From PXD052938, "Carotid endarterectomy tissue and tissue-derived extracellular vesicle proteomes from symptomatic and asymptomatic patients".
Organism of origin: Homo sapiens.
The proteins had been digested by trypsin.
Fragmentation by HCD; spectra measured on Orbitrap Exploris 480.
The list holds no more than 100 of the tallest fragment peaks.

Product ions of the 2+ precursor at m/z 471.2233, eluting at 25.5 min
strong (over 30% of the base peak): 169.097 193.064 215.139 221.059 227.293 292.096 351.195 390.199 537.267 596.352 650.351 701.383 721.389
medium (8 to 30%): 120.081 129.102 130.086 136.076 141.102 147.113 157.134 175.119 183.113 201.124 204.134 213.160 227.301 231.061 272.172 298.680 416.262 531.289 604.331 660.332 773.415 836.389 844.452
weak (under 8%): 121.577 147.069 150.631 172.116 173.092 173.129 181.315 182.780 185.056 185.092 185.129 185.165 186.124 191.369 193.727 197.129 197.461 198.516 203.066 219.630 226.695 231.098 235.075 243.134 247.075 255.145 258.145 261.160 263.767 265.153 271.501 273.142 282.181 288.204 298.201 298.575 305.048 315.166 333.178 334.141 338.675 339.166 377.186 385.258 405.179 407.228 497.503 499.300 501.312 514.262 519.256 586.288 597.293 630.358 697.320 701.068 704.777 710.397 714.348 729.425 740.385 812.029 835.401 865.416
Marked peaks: b_2 = 221.059, y_7 = 721.389, y_5 = 537.267, b_3 = 292.096, a_2 = 193.064, y_6 = 650.351, y_4 = 390.199, y_1-H2O = 129.102, y_2 = 204.134, immonium F = 120.081, y_1 = 147.113, y_1-NH3 = 130.086, y_2-H2O = 186.124, b_4 = 405.179, y_3-H2O = 315.166, y_3 = 333.178, a_4 = 377.186, FGE internal = 334.141, y_5-H2O = 519.256
Call: GM(diox)ALFGEGK
ID confidence: very likely
Chemical formula: C40H64N10O14S
Explained intensity: 39%
Bonds covered: 7 of 8
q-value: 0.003
Organism: Homo sapiens
Observed mass: 940.432 Da
Residues the ladder does not order: G1-M2